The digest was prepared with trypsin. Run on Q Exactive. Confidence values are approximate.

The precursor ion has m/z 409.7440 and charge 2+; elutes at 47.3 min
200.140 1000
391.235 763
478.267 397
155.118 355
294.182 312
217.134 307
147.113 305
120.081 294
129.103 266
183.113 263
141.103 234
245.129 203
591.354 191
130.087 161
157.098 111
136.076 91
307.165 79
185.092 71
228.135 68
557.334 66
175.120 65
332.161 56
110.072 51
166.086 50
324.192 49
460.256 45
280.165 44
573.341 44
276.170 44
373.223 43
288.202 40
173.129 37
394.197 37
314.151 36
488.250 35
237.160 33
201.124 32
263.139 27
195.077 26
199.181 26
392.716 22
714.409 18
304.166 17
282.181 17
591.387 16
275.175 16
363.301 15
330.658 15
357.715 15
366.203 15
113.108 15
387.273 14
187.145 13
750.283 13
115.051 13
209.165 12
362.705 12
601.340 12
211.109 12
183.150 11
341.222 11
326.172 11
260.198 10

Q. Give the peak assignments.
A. [(147.113, "y1"), (294.182, "y2"), (391.235, "y3"), (478.267, "y4"), (591.354, "y5"), (228.135, "b2"), (341.222, "b3"), (129.103, "y1-H2O"), (130.087, "y1-NH3"), (276.170, "y2-H2O"), (373.223, "y3-H2O"), (460.256, "y4-H2O"), (573.341, "y5-H2O"), (211.109, "b2-NH3"), (324.192, "b3-NH3"), (200.140, "a2"), (157.098, "int(SP-CO)"), (173.129, "int(LS-CO)"), (183.113, "int(LS-H2O)"), (185.092, "int(SP)"), (201.124, "int(LS)"), (217.134, "int(PF-CO)"), (245.129, "int(PF)"), (314.151, "int(SPF-H2O)"), (332.161, "int(SPF)"), (120.081, "imm. F")]

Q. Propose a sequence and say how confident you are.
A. NILSPFK
Estimated confidence: secure